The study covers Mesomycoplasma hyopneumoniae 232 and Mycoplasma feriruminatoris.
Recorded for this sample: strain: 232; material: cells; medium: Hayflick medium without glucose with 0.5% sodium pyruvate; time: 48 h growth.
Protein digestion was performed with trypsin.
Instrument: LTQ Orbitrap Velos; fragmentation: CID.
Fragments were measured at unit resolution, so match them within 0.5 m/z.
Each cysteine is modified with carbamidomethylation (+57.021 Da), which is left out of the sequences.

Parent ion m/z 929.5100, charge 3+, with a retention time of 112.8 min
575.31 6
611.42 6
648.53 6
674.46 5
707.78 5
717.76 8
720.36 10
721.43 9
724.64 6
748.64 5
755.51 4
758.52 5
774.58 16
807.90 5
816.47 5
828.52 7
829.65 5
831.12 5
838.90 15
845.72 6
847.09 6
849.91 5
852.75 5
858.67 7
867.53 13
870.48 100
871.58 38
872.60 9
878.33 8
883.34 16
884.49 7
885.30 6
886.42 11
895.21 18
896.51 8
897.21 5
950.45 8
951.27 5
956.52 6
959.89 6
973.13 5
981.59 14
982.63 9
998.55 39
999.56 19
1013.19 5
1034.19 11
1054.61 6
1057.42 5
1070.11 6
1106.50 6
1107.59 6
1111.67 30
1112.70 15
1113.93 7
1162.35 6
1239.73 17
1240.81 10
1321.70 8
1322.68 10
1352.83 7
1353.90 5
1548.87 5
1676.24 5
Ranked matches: {"KVDDYVYGGGPGLLLQIQPVVDALEK": 0.90}
Formula: C128H204N30O39
Monoisotopic mass: 2785.4902 Da
Error: +6.4 ppm
Share of listed intensity explained: 64%
Cleavages seen: 11 of 25
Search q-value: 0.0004
From protein: tRNA (guanine-N(1)-)-methyltransferase (trmD, Q601V6)
Measured neutral mass: 2785.508 Da
Stretches of unproven order: K1-V6, P11-L13, P19-V20, D22-K26
Annotation: 575.31 y5 | 674.46 y6 +V | 870.48 y8 +PV | 998.55 y9 +Q | 1111.67 y10 +I | 1239.73 y11 +Q | 1352.83 y12 +L | 1034.19 y20^2+ | 720.36 b6 | 883.34 b7 +Y | 1054.61 b10 +GGG | 1321.70 b13 +PGL | 717.76 b14^2+ +L | 774.58 b15^2+ +L | 838.90 b16^2+ +Q | 895.21 b17^2+ +I | 755.51 y7-H2O | 981.59 y9-NH3 | 871.58 y8 isotope | 884.49 b7 isotope | 982.63 y9-NH3 isotope | 999.56 y9 isotope | 1112.70 y10 isotope | 1240.81 y11 isotope | 1353.90 y12 isotope